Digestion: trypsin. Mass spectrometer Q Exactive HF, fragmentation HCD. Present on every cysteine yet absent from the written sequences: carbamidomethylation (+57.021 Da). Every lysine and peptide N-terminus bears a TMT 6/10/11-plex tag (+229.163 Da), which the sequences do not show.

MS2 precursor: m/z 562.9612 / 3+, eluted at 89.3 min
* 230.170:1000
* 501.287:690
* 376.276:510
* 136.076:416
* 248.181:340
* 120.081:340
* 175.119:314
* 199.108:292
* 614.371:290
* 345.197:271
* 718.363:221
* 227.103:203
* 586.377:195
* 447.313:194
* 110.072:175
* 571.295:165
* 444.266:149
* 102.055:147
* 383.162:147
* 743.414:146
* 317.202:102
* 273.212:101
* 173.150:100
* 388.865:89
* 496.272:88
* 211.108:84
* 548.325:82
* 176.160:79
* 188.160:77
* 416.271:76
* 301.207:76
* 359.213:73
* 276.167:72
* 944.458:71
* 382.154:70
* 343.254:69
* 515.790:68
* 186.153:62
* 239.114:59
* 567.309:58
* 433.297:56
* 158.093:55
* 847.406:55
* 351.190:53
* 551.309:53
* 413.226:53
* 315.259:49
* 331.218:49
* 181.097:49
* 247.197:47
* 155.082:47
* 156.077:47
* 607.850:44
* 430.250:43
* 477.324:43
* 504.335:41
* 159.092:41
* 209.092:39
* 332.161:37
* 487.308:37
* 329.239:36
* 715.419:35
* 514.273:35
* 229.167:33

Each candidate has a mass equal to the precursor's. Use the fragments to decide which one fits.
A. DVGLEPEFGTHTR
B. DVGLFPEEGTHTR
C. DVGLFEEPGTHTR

Option A. b and y ions matched: 13 for A, 9 for B and 9 for C.

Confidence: 99%
Peak identities: 102.055 is immonium E | 110.072 is immonium H | 120.081 is immonium F | 158.093 is y1-NH3 | 175.119 is y1 | 230.170 is intact tag | 276.167 is y2 | 317.202 is a1 | 345.197 is b1 | 413.226 is y3 | 416.271 is a2 | 444.266 is b2 | 501.287 is b3 | 514.273 is y4 | 571.295 is y5 | 586.377 is a4 | 614.371 is b4 | 715.419 is a5 | 718.363 is y6 | 743.414 is b5 | 847.406 is y7 | 944.458 is y8